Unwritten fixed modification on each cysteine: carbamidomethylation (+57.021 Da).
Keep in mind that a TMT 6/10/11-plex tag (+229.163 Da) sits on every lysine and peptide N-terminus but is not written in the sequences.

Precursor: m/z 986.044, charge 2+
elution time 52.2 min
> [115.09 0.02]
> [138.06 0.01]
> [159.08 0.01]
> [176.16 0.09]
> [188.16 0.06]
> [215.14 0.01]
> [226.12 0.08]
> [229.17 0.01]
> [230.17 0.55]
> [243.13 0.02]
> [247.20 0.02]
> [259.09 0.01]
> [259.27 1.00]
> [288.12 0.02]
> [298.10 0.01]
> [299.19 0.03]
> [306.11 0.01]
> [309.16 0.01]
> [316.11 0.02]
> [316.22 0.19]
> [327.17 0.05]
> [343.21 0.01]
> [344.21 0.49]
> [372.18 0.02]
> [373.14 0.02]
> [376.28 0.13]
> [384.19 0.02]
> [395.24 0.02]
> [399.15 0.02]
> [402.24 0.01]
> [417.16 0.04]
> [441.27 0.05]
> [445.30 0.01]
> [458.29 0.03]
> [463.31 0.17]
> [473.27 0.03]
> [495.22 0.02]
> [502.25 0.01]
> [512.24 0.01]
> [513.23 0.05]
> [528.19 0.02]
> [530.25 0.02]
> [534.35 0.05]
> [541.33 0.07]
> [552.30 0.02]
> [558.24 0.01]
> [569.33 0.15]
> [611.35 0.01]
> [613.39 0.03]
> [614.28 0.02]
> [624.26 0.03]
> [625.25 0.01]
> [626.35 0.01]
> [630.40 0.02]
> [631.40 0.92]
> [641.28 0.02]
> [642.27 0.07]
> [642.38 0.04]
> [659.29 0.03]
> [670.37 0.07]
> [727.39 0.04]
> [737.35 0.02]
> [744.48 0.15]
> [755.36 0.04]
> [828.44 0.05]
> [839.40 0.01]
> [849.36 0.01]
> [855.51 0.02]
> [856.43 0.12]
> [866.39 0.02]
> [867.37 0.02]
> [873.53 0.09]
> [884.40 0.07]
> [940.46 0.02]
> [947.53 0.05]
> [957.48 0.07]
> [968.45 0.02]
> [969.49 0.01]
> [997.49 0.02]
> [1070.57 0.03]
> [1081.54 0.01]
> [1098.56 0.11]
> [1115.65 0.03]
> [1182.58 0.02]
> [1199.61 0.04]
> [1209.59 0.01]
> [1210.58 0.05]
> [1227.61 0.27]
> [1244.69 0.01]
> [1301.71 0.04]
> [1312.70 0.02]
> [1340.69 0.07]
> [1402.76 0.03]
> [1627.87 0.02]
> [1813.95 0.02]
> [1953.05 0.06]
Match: NPQTGEEIEIPASK 0.99
Chemical formula: C80[13C]8H145N19[15N]2O29
Monoisotopic mass: 1970.0726 Da
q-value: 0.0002
Protein's organism: Bacillus subtilis
Neutral mass: 1970.073 Da
Residues whose order the peaks leave open: E7-I8
Peak identities:
- y4, 631.40
- tag ion, 230.17
- b1, 344.21
- b9, 1227.61
- a1, 316.22
- y2, 463.31
- y5, 744.48
- b3, 569.33
- y1, 376.28
- b6, 856.43
- b8, 1098.56
- y6, 873.53
- internal PQ, 226.12
- a3, 541.33
- internal PQTGEE, 642.27
- b4, 670.37
- b10, 1340.69
- internal PQTGE, 513.23
- b9-NH3, 1210.58
- a6, 828.44
- internal PQT, 327.17
- b2, 441.27
- y3, 534.35
- y10, 1301.71
- a9, 1199.61
- internal TGEE, 417.16
- b5, 727.39
- a4, 642.38
- y4-H2O, 613.39
- y11, 1402.76
- a8, 1070.57
- y8, 1115.65
- b3-NH3, 552.30
- b7-NH3, 968.45
- y6-H2O, 855.51
- internal GEE, 316.11
- y13, 1627.87
- internal EI, 243.13
- internal TGE, 288.12
- a10, 1312.70
- internal EEI, 372.18
- internal PQTG, 384.19
- internal EE, 259.09
- b9-H2O, 1209.59
- internal PQT-H2O, 309.16
- y2-H2O, 445.30
- internal EI-CO, 215.14
- b8-NH3, 1081.54
- internal GEE-H2O, 298.10
- internal TG, 159.08
- y9, 1244.69

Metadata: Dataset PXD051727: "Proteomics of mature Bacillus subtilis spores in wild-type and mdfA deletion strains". Species: Bacillus subtilis PY79. Recorded for this sample: strain: PY79; material: mature spores; extract: high pH reversed-phase peptide fraction; fraction: 2. Digestion: trypsin. Spectra were acquired on Orbitrap Fusion.